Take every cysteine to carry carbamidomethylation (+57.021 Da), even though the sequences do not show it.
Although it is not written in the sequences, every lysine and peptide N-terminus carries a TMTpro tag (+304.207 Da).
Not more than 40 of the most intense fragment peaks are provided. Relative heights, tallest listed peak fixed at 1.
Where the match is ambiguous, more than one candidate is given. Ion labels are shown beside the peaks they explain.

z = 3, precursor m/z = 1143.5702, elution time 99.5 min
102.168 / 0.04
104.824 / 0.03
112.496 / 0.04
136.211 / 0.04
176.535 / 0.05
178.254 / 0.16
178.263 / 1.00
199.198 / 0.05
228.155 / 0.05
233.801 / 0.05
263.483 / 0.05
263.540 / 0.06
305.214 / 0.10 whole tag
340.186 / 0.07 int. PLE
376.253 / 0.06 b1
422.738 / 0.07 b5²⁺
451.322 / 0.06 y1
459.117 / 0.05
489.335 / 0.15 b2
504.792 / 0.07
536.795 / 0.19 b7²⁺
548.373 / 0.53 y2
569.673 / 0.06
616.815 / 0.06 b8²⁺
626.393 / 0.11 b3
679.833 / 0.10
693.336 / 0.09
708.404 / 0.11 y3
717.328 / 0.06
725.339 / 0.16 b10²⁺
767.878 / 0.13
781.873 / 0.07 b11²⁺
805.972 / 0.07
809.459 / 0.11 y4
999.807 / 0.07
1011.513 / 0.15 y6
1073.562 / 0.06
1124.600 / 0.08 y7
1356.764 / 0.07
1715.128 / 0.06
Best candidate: AIHM[+15.9949]ALDCCGIAGPLEQFISDTCPK, 0.99
Modified residues: oxidation on M4
Explained intensity: 45%
Backbone bonds with an ion: 14 of 24
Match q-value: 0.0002
Measured neutral mass: 3427.689 Da
Order not shown by the fragments: M4-A5, L6-D7, C9-G10, A12-F18, S20-D21

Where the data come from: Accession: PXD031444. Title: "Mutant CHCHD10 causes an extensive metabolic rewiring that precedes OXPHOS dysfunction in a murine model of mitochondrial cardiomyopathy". Organism: Mus musculus. Sample conditions: material: heart. Proteolysis: trypsin. MS2 spectra: HCD, acquired on Orbitrap Fusion Lumos.